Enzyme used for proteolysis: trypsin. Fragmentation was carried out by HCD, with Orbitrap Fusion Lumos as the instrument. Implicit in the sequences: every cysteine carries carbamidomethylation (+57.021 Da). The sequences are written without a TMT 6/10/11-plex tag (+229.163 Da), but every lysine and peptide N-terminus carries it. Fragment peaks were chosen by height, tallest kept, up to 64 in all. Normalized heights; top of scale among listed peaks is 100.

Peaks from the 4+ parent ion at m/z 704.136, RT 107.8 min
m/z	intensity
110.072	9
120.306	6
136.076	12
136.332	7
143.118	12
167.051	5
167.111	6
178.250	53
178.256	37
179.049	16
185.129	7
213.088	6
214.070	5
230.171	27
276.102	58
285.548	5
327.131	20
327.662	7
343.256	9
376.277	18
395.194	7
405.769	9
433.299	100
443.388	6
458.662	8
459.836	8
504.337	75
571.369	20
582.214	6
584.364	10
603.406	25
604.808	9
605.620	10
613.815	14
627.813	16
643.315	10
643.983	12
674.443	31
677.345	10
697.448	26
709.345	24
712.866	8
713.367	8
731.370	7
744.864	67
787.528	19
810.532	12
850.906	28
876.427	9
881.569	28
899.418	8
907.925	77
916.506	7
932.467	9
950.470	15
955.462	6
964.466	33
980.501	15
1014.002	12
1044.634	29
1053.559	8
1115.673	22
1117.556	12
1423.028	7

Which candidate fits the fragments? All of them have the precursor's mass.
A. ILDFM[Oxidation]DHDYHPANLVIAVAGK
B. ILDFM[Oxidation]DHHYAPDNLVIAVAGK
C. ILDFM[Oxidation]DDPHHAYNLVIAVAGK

ILDFM[Oxidation]DHHYAPDNLVIAVAGK, listed as B. Counting the matched b and y ions gives 16 for A, 19 for B and 15 for C.

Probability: 99%
Annotation:
433.299 → y2+
907.925 → b13++
504.337 → y3+
744.864 → b10++
964.466 → b14++
674.443 → y5+
850.906 → b12++
230.171 → cleaved tag
603.406 → y4+
709.345 → b9++
327.131 → internal PDN
571.369 → b3+
787.528 → y6+
376.277 → y1+
627.813 → b8++
980.501 → b6+
136.076 → Y immonium
1014.002 → b15++
1117.556 → b7+
605.620 → b13+++
643.315 → b14+++
110.072 → H immonium
343.256 → b1+
1053.559 → b7-CH4SO+
899.418 → b13-NH3++
916.506 → b6-CH4SO+
185.129 → internal IA
955.462 → b14-H2O++
213.088 → internal PD